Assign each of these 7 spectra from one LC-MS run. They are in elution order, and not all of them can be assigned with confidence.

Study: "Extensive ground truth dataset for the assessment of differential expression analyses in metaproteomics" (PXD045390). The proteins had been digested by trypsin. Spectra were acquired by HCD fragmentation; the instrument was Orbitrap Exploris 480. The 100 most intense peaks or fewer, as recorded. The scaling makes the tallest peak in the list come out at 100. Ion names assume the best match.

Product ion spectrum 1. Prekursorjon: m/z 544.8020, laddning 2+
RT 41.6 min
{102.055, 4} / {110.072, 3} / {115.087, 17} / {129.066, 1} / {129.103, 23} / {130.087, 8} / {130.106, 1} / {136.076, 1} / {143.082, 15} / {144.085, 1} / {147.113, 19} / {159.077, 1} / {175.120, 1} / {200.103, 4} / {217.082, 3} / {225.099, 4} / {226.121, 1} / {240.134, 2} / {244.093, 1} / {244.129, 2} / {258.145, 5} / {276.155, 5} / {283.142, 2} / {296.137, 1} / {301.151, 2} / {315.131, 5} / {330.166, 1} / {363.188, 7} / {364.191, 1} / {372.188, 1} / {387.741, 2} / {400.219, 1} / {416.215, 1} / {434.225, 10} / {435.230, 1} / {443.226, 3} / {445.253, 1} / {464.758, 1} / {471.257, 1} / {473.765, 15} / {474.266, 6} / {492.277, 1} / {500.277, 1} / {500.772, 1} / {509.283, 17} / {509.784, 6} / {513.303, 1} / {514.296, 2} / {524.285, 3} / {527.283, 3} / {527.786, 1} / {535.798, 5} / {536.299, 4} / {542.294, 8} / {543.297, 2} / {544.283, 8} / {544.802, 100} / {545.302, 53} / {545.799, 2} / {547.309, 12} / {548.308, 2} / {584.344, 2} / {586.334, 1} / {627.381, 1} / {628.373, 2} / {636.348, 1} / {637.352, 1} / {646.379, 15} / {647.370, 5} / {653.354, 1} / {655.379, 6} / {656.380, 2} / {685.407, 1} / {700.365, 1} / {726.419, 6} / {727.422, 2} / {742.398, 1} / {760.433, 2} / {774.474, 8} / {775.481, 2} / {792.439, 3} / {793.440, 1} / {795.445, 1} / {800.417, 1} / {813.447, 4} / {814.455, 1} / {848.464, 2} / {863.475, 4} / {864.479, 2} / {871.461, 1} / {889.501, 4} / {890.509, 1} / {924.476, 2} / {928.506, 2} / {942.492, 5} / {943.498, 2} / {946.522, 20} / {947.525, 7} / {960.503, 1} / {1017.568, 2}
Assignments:
| m/z | ion |
|---|---|
| 129.103 | y1-H2O |
| 130.087 | y1-NH3 |
| 130.106 | y1-H2O iso1 |
| 147.113 | y1 |
| 200.103 | b2 |
| 244.129 | y5-H2O++ |
| 363.188 | y3 |
| 364.191 | y3 iso1 |
| 416.215 | y4-H2O |
| 434.225 | y4 |
| 435.230 | y4 iso1 |
| 445.253 | y9++ |
| 471.257 | b5 |
| 535.798 | prec-H2O++ |
| 536.299 | prec-H2O++ iso1 |
| 544.802 | prec++ |
| 545.302 | prec++ iso1 |
| 545.799 | prec++ iso2 |
| 584.344 | b6 |
| 627.381 | a7 |
| 655.379 | b7 |
| 656.380 | b7 iso1 |
| 726.419 | b8 |
| 727.422 | b8 iso1 |
| 889.501 | y9 |
| 890.509 | y9 iso1 |
| 924.476 | b10-H2O |
| 942.492 | b10 |
| 943.498 | b10 iso1 |
Proposed sequence: QAIASIAADTK
Match confidence: 35%
Other possibilities: AAIKEAQTEK (prob. 25%)
The fragments do not clearly separate these candidates.
Another precursor seems to contribute: SHAGVAATAFR (2+), giving y1 175.120, b2 225.099, b3 296.137, y6 636.348, y8 792.439, y9 863.475

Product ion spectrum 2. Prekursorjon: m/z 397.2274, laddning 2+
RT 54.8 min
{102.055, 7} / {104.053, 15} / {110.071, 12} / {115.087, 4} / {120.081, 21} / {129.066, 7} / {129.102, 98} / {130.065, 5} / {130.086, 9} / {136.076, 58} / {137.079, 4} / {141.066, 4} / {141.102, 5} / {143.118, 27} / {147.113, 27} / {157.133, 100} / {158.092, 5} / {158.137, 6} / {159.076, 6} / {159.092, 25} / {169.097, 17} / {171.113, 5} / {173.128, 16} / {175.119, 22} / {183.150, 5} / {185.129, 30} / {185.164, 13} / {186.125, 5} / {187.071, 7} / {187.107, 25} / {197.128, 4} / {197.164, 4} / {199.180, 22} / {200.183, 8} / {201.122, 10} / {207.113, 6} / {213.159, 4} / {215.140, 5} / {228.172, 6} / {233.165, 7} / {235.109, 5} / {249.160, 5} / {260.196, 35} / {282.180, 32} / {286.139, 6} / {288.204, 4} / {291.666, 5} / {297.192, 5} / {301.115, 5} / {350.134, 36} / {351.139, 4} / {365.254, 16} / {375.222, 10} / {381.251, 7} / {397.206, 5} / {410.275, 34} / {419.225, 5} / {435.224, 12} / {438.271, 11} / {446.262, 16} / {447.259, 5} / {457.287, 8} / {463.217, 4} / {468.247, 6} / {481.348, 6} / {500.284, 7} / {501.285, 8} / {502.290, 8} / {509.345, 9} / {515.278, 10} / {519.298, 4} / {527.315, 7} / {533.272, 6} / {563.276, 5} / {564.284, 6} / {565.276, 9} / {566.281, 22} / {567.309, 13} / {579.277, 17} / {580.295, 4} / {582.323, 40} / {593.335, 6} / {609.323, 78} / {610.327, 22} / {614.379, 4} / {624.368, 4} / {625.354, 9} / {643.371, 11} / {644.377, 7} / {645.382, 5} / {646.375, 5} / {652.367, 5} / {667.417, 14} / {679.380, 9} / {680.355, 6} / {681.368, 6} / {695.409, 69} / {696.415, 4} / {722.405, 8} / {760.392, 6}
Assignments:
| m/z | ion |
|---|---|
| 129.102 | y1-H2O |
| 130.086 | y1-NH3 |
| 136.076 | imm(Y) |
| 137.079 | imm(Y) iso1 |
| 147.113 | y1 |
| 157.133 | a2 |
| 158.137 | a2 iso1 |
| 185.129 | b2 |
| 260.196 | y2 |
| 350.134 | internal-YAD |
| 351.139 | internal-YAD iso1 |
| 375.222 | y3 |
| 419.225 | b4 |
| 446.262 | y4 |
| 463.217 | internal-LYAD |
| 609.323 | y5 |
| 610.327 | y5 iso1 |
| 722.405 | y6 |
Proposed sequence: ALYADIK
Match confidence: 95%
Monoisotopic mass: 792.4382 Da

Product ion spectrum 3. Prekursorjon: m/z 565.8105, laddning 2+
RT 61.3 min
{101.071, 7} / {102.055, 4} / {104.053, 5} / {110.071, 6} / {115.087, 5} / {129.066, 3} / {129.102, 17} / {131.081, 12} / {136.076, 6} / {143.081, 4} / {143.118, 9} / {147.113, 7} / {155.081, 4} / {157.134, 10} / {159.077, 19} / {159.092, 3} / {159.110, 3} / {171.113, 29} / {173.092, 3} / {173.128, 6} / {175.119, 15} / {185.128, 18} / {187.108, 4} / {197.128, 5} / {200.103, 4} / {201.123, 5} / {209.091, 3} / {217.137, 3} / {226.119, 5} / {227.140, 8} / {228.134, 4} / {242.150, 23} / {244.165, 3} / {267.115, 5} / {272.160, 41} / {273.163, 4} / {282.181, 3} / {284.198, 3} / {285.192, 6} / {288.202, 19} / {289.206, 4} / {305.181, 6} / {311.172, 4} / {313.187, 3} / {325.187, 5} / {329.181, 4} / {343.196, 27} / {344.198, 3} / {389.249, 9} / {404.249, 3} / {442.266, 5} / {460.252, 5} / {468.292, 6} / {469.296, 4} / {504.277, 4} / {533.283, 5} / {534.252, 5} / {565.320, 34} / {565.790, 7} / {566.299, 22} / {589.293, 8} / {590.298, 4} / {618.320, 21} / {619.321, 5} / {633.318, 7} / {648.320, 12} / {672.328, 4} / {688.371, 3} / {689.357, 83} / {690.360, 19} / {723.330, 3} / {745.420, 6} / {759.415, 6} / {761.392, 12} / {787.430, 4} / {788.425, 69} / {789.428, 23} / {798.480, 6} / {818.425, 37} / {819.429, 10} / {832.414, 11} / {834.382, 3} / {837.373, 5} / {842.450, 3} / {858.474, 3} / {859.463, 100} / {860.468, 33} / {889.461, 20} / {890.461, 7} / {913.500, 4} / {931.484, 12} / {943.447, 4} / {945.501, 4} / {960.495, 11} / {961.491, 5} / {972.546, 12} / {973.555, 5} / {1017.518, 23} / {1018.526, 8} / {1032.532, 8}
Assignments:
| m/z | ion |
|---|---|
| 102.055 | imm(E) |
| 129.102 | y1-H2O |
| 143.118 | a2 |
| 147.113 | y1 |
| 171.113 | b2 |
| 200.103 | internal-GAA |
| 201.123 | y2-NH3 |
| 242.150 | b3 |
| 285.192 | a4 |
| 305.181 | y3 |
| 313.187 | b4 |
| 404.249 | y4 |
| 648.320 | y6 |
| 818.425 | y8 |
| 819.429 | y8 iso1 |
| 889.461 | y9 |
| 890.461 | y9 iso1 |
| 960.495 | y10 |
| 961.491 | y10 iso1 |
| 1017.518 | y11 |
| 1018.526 | y11 iso1 |
Proposed sequence: LGAAGLDEVSAK
Match confidence: 90%
Monoisotopic mass: 1129.5979 Da
Another precursor seems to contribute: SAIAVANDTLR (2+), giving b2 159.077, y1 175.119, b3 272.160, y2 288.202, b4 343.196, y3 389.249, b5 442.266, y4 504.277, y5 618.320, y6 689.357, y7 788.425, y8 859.463, y9 972.546

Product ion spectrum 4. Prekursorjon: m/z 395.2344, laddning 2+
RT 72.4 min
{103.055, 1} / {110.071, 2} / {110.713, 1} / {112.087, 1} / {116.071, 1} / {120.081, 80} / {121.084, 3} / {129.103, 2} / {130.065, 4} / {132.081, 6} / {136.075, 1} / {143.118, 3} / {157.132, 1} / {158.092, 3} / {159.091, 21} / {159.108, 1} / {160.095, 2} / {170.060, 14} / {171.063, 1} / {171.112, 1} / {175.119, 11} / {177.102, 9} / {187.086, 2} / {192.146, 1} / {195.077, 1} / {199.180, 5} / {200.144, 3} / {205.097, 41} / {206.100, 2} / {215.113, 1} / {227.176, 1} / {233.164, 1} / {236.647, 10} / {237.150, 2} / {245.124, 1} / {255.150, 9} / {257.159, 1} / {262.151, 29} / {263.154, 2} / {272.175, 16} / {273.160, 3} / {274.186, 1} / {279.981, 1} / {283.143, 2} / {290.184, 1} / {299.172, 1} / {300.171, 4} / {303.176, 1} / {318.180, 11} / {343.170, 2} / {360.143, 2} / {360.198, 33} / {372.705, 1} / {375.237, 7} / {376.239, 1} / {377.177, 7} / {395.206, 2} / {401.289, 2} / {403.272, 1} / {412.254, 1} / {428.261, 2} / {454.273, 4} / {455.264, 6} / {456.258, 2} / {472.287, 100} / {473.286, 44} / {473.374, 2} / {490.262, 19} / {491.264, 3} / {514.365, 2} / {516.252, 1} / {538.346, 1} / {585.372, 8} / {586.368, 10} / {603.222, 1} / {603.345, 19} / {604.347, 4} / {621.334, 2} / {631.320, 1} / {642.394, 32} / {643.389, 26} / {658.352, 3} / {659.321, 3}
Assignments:
| m/z | ion |
|---|---|
| 112.087 | imm(R-NH3) |
| 120.081 | imm(F) |
| 121.084 | imm(F) iso1 |
| 143.118 | internal-GL-CO |
| 158.092 | y1-NH3 |
| 171.112 | internal-GL |
| 175.119 | y1 |
| 177.102 | a2 |
| 187.086 | b2-H2O |
| 205.097 | b2 |
| 206.100 | b2 iso1 |
| 236.647 | y4++ |
| 237.150 | y4++ iso1 |
| 257.159 | y2-NH3 |
| 274.186 | y2 |
| 290.184 | a3 |
| 300.171 | b3-H2O |
| 318.180 | b3 |
| 375.237 | y3 |
| 376.239 | y3 iso1 |
| 454.273 | y4-H2O |
| 455.264 | y4-NH3 |
| 472.287 | y4 |
| 585.372 | y5 |
| 642.394 | y6 |
Proposed sequence: FGLPTVR
Match confidence: 95%
Monoisotopic mass: 788.4545 Da
Another precursor seems to contribute: FGLLGAGR (2+), giving y3 303.176, y4 360.198, y5 473.286, y6 586.368, y7 643.389

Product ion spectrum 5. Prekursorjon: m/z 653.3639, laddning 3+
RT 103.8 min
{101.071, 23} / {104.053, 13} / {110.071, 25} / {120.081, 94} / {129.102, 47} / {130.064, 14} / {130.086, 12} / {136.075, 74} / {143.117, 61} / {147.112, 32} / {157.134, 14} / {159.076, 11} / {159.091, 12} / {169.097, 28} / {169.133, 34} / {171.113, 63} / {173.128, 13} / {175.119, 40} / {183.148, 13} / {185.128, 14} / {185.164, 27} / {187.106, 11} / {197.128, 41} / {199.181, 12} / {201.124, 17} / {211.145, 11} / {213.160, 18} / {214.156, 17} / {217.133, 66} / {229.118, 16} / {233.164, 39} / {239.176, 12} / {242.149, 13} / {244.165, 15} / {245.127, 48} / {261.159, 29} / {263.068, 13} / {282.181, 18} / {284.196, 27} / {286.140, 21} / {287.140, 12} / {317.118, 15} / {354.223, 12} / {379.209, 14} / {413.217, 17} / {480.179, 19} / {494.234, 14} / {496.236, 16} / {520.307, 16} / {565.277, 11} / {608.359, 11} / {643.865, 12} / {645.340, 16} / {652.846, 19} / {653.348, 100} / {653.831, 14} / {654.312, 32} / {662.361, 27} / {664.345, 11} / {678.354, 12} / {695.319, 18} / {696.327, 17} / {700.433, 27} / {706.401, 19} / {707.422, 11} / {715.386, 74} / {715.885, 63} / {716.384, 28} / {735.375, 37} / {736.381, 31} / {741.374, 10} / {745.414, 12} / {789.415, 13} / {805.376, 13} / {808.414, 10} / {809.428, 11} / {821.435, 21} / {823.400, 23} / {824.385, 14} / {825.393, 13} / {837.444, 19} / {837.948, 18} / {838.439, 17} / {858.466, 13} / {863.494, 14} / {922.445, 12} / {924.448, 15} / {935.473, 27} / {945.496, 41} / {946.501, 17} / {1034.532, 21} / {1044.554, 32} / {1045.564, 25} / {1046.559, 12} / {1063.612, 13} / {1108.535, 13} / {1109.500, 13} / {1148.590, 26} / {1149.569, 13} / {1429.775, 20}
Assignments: nothing assigned
Proposed sequence: no confident match

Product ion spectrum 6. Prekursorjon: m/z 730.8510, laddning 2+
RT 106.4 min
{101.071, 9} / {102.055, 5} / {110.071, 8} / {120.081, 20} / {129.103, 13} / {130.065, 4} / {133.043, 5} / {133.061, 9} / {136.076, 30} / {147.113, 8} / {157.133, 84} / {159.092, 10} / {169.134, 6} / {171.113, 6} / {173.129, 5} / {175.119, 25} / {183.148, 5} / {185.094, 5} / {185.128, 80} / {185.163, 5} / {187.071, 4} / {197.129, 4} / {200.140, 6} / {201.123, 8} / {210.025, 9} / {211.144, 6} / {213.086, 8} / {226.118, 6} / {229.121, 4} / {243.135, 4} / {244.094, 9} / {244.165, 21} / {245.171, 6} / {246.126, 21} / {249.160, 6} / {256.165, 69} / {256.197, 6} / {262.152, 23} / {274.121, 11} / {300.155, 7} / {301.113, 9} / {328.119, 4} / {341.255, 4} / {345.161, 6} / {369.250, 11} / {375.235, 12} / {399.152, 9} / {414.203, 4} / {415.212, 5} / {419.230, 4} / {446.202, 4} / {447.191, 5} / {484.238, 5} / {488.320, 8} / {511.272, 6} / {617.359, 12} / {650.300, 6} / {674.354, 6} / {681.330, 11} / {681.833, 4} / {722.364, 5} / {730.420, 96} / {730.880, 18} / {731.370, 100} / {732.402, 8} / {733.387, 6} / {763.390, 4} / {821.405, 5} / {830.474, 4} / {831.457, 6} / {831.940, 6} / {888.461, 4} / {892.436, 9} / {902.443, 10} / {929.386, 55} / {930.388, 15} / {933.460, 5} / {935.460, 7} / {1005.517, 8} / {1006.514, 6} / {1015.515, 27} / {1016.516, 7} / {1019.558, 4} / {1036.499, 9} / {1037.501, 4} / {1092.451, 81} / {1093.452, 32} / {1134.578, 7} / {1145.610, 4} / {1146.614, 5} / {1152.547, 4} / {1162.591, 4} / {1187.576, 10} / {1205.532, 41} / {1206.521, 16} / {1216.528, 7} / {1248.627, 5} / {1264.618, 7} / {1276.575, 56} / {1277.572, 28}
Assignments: nothing assigned
Proposed sequence: unknown

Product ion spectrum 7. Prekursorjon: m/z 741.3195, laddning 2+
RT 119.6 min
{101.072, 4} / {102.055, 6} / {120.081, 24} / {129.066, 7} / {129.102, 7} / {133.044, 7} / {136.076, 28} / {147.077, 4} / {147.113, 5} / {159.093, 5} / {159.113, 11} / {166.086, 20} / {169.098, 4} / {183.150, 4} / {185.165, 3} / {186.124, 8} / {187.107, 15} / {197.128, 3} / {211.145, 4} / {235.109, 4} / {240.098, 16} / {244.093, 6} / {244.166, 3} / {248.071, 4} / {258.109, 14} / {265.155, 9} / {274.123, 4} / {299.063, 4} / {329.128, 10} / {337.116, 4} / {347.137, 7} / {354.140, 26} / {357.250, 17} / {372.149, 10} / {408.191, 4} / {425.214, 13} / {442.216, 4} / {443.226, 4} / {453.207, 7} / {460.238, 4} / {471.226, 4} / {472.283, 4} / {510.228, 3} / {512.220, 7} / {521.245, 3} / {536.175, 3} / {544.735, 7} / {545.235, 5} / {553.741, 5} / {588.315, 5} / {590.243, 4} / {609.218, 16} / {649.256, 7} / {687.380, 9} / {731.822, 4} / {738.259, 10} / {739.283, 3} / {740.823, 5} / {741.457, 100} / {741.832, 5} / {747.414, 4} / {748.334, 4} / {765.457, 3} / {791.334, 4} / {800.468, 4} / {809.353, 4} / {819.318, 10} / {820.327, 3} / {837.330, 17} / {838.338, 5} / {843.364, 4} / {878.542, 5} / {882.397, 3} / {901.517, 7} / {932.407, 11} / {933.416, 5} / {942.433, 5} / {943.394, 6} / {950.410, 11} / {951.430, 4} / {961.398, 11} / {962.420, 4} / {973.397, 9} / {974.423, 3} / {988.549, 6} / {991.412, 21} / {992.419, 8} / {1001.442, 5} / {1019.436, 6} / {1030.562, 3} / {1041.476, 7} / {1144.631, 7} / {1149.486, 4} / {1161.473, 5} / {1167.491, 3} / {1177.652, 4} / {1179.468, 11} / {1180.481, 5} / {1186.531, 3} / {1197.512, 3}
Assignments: nothing assigned
Proposed sequence: unidentified